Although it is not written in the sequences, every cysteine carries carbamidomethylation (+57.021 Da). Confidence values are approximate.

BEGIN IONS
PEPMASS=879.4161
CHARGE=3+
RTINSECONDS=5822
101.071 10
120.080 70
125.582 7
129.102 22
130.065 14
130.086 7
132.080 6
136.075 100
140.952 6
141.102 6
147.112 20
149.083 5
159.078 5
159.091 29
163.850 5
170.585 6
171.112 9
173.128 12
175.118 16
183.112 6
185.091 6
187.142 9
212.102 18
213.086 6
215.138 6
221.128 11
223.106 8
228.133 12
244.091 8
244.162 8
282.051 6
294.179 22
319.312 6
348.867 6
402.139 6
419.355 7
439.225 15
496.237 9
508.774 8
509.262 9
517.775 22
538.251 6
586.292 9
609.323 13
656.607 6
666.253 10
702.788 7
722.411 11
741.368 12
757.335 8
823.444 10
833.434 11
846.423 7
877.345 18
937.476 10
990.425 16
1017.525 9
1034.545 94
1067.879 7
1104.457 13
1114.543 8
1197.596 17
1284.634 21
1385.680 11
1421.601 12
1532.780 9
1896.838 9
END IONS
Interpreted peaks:
y1 +K: 147.112
y2 +F: 294.179
y4 +SD: 496.237
y5 +L: 609.323
y6 +L: 722.411
y7 +T: 823.444
y9 +PN: 1034.545
y9^2+: 517.775
y10 +Y: 1197.596
y11 +S: 1284.634
y12 +T: 1385.680
y13 +F: 1532.780
y16^2+ +NLN: 937.476
b6: 666.253
b8 +PN: 877.345
b9 +L: 990.425
b10 +N: 1104.457
y1-H2O: 129.102
y1-NH3: 130.086
y9-NH3: 1017.525
y9-H2O^2+: 508.774
y9-NH3^2+: 509.262
b13-H2O: 1421.601
b17-H2O: 1896.838
int TL-CO: 187.142
int PN: 212.102
int TL: 215.138
int NL: 228.133
int PNLN: 439.225
int PNLNF: 586.292
imm F: 120.080
imm Y: 136.075
imm W: 159.091
Plausible peptides:
#1 WGN[Deamidated]GSYPNLNFTSYPNTLLSDFK, 0.90
Modified residues: deamidation on N3; Formula: C122H170N28O38; Precursor mass error: +1.3 ppm; Intensity explained: 72%; Protein: GH16 domain-containing protein (Mp_3g20250, A0AAF6B2V4); Order not shown by the fragments: W1-Y6, P15-N16, S20-D21

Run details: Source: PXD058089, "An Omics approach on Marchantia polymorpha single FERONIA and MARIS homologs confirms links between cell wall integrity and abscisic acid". Species: Marchantia polymorpha. Recorded for this sample: run type: fraction series; material: thallus with rhizoids; pooled conditions: Tak-1, Tak-2, Mpfer-1, Mpmri-1; extract: strong cation exchange fractionation; fraction: SCX fraction 8. Proteins were subjected to digestion with trypsin. MS instrument: Q Exactive Plus | fragmentation: HCD.